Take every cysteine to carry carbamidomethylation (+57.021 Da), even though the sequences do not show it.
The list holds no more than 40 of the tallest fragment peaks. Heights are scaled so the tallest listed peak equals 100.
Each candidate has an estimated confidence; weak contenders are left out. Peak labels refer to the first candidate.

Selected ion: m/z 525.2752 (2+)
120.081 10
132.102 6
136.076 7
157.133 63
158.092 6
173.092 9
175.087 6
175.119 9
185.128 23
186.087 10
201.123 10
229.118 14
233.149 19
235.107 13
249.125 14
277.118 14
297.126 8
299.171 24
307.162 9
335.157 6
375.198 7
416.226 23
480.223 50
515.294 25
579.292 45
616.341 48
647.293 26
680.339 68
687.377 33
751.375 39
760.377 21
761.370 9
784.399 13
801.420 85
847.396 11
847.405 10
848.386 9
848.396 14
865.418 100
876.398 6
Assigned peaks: 175.119 -> y1 | 480.223 -> y4 | 579.292 -> y5 | 680.339 -> y6 | 751.375 -> y7 | 865.418 -> y8 | 185.128 -> b2 | 299.171 -> b3 | 158.092 -> y1-NH3 | 416.226 -> y4-CH4SO | 515.294 -> y5-CH4SO | 616.341 -> y6-CH4SO | 687.377 -> y7-CH4SO | 801.420 -> y8-CH4SO | 847.405 -> y8-H2O | 848.396 -> y8-NH3 | 157.133 -> a2 | 173.092 -> int. AT | 186.087 -> int. NA | 201.123 -> int. TV
First choice: AINATVGTM[Oxidation]R
Reliability: 0.99
Mods: oxidation on M9
Theoretical neutral mass: 1048.5335 Da
Measured neutral mass: 1048.536 Da
Cleavage: one end was not made by the enzyme
Order not fixed by the main ion series: A1-I2, G7-M9

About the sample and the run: This one is from Schaalia odontolytica. Sample conditions: material: cell wall; medium: brain heart infusion (BHI) broth; time: 24 h growth; extract: mutanolysin-released cell wall proteins. Digestion was done with trypsin. The instrument in this experiment was Orbitrap Fusion.